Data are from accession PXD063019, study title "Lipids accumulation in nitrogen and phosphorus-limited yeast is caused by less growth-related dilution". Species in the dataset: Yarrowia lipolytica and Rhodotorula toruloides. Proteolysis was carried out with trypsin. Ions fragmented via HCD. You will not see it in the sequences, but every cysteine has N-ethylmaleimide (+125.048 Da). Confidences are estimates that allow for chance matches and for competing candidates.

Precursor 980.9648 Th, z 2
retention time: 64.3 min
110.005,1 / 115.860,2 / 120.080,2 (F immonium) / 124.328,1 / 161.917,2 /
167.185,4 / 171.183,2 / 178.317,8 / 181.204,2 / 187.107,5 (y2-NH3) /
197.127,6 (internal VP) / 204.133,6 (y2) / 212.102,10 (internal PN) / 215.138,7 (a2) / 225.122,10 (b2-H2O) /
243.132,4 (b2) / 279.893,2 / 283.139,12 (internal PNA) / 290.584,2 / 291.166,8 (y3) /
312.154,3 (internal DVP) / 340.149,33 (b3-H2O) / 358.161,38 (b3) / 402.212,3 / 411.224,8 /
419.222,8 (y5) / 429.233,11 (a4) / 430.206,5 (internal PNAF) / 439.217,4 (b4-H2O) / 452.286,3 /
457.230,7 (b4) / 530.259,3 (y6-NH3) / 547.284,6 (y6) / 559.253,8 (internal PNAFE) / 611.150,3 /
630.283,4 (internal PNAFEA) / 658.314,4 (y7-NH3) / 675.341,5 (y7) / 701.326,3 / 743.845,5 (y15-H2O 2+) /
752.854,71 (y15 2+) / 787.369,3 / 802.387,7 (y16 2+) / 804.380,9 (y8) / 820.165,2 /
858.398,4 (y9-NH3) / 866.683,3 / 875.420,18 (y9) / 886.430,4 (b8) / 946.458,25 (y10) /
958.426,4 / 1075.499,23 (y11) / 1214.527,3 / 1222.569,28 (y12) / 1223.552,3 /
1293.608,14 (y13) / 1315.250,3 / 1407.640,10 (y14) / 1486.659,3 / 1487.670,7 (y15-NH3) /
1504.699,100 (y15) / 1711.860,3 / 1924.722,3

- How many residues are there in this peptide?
  Residue count: 19.

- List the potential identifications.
  ELDVPNAFEAAEQQGASGK
How sure: 99%
Competing matches: none in contention

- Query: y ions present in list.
  y2, y3, y5, y6, y7, y8, y9, y10, y11, y12, y13, y14, y15 and y16.

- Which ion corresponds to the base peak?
  That peak, m/z 1504.699, is y15: the last 15 residues (PNAFEAAEQQGASGK), charge 1+.

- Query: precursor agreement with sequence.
  The error is -1.2 ppm, given a calculated m/z of 980.9660.

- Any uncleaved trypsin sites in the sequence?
  Missed sites: 0.